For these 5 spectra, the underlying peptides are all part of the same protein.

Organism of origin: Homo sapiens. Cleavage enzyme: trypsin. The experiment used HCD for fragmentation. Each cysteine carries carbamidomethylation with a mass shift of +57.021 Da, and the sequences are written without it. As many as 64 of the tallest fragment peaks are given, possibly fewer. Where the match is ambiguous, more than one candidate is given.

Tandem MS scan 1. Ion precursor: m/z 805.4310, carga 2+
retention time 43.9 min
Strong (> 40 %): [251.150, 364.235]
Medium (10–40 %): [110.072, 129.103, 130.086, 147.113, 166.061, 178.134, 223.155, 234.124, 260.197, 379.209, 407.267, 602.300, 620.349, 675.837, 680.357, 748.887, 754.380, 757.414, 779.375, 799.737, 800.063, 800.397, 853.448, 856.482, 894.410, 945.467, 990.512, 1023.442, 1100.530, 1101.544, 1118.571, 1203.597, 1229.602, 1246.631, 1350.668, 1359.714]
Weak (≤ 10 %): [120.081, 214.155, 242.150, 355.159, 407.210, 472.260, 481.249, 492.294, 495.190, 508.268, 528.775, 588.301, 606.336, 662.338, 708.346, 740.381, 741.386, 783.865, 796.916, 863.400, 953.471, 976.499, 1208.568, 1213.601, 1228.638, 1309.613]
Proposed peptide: LHLQQHVSMEFLK, 0.99
Matched peaks: immonium H (110.072); immonium F (120.081); y1-H2O (129.103); y1-NH3 (130.086); y1 (147.113); internal LQ-CO (214.155); a2 (223.155); internal LQ (242.150); b2 (251.150); y2 (260.197); b3 (364.235); b6 2+ (379.209); y3 (407.267); b8 2+ (472.260); b4 (492.294); internal SMEF (495.190); b9-H2O 2+ (528.775); b10 2+ (602.300); b5 (620.349); b11 2+ (675.837); y11 2+ (680.357); b6-NH3 (740.381); y12 2+ (748.887); y6 (754.380); b6 (757.414); prec-NH3 2+ (796.916); y7 (853.448); b7 (856.482); y8 (990.512); y9-NH3 (1101.544); y9 (1118.571); b10 (1203.597); y10-NH3 (1229.602); y10 (1246.631); b11 (1350.668); y11 (1359.714)

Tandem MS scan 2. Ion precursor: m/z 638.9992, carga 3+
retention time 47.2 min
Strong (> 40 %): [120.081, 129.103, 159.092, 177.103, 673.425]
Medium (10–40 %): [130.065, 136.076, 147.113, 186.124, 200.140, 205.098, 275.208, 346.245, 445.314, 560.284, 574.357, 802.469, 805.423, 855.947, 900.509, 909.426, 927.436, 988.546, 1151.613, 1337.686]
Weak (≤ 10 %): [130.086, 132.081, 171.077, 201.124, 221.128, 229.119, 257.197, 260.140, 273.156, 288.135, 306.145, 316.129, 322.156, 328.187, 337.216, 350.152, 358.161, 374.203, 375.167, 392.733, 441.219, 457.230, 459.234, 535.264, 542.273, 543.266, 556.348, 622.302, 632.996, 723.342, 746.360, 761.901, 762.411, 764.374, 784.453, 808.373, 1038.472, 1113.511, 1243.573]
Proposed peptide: GFTSGKWYWEVEVAKK, 0.99
Matched peaks: immonium F (120.081); y1-H2O (129.103); y1-NH3 (130.086); immonium Y (136.076); y1 (147.113); immonium W (159.092); a2 (177.103); internal GK (186.124); internal AK (200.140); internal EV-CO (201.124); b2 (205.098); internal EV (229.119); y2-H2O (257.197); internal SGK (273.156); y2 (275.208); b3-H2O (288.135); b3 (306.145); internal WE (316.129); internal WY-CO (322.156); internal VEV (328.187); y6 2+ (337.216); y3 (346.245); internal WY (350.152); internal EVE (358.161); internal TSGK (374.203); b4-H2O (375.167); y7-H2O 2+ (392.733); y4 (445.314); internal EVEV (457.230); internal SGKW (459.234); internal GKWY (535.264); y5-H2O (556.348); b6-H2O (560.284); y5 (574.357); prec-H2O 3+ (632.996); y6 (673.425); b7-H2O (746.360); y12 2+ (761.901); b7 (764.374); y7-H2O (784.453); y7 (802.469); y13 2+ (805.423); y14 2+ (855.947); b8-H2O (909.426); b8 (927.436); y8 (988.546); b9 (1113.511); y9 (1151.613); y10 (1337.686)

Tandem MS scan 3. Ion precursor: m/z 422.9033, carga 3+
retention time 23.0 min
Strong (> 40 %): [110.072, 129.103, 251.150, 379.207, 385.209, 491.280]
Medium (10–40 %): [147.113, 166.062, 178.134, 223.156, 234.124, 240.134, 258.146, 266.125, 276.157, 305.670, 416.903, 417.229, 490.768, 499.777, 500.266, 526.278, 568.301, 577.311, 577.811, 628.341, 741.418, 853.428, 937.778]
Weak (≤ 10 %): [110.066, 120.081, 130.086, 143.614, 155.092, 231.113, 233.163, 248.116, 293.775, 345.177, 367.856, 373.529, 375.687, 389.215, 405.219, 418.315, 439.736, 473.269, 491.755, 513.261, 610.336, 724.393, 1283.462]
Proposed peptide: LHQFLHSKEK, 0.99
Matched peaks: immonium H (110.072); immonium F (120.081); y1-H2O (129.103); y1-NH3 (130.086); y1 (147.113); a2 (223.156); b2 (251.150); y2-H2O (258.146); internal HQ (266.125); y2 (276.157); y5-H2O 2+ (305.670); internal SKE (345.177); b3 (379.207); y9 3+ (385.209); prec-H2O 3+ (416.903); prec-NH3 3+ (417.229); y4-H2O (473.269); y4 (491.280); y8-H2O 2+ (499.777); y8-NH3 2+ (500.266); b4 (526.278); y9-H2O 2+ (568.301); y9 2+ (577.311); y9 2+ iso1 (577.811); y5-H2O (610.336); y5 (628.341); y6-NH3 (724.393); y6 (741.418)

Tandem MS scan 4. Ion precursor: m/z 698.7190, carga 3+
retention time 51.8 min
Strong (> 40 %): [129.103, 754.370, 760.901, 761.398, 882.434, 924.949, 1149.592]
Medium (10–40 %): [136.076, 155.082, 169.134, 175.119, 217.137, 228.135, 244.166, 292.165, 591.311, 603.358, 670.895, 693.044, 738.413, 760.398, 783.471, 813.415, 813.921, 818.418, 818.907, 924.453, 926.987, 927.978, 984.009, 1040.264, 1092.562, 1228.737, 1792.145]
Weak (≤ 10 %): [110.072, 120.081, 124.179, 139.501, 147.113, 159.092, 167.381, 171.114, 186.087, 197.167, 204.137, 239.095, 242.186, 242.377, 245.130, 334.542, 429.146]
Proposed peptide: KLNLGQYKGPIQYMVWR, 0.99
Matched peaks: immonium Y (136.076); immonium W (159.092); y1 (175.119); b2 (242.186); y4 (591.311); b12 2+ (670.895); prec-NH3 3+ (693.044); y5 (754.370); y13 2+ (813.415); y6 (882.434); y15 2+ (926.987); y8 (1092.562); y9 (1149.592)

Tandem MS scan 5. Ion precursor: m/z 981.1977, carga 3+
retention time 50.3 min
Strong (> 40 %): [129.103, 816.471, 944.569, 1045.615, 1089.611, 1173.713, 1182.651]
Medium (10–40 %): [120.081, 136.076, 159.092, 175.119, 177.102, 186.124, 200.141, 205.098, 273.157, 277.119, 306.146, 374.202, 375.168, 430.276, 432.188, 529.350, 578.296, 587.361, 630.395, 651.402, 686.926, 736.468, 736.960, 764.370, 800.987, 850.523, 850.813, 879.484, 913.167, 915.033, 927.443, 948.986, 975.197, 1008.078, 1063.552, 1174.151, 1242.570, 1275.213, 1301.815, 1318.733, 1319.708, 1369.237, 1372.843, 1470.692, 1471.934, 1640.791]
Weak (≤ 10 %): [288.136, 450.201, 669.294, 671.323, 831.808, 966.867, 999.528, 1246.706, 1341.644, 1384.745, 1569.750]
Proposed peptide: GFTSGKWYWEVEVAKKTKWTVGVVR, 0.99
Matched peaks: immonium F (120.081); immonium Y (136.076); immonium W (159.092); y1 (175.119); a2 (177.102); internal GK (186.124); internal AK (200.141); b2 (205.098); internal SGK (273.157); b3-H2O (288.136); b3 (306.146); internal TSGK (374.202); b4-H2O (375.168); y4 (430.276); b5-H2O (432.188); b5 (450.201); y5 (529.350); b6 (578.296); y10 2+ (587.361); y6 (630.395); y11 2+ (651.402); b11 2+ (671.323); y12 2+ (686.926); y13 2+ (736.468); b7 (764.370); y14 2+ (800.987); y7 (816.471); y15 2+ (850.523); y22 3+ (879.484); y23 3+ (913.167); y16 2+ (915.033); b8 (927.443); y8 (944.569); b16 2+ (948.986); prec-H2O 3+ (975.197); b17 2+ (999.528); y17 2+ (1008.078); y9 (1045.615); b18 2+ (1063.552); y18 2+ (1089.611); y10 (1173.713); y19-NH3 2+ (1174.151); y19 2+ (1182.651); b10 (1242.570); y20 2+ (1246.706); y21 2+ (1275.213); y11 (1301.815); y22 2+ (1318.733); b11 (1341.644); y23 2+ (1369.237); y12 (1372.843); b12 (1470.692); y13 (1471.934); b13 (1569.750); b14 (1640.791)

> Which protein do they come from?
E3 ubiquitin-protein ligase TRIM69 (TRIM69, Q86WT6).

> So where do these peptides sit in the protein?
LHLQQHVSMEFLK (197-209), LHQFLHSKEK (210-219), KLNLGQYKGPIQYMVWR (296-312), GFTSGKWYWEVEVAKK (372-387), GFTSGKWYWEVEVAKKTKWTVGVVR (372-396).

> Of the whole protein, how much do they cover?
65 out of 500 residues (13%).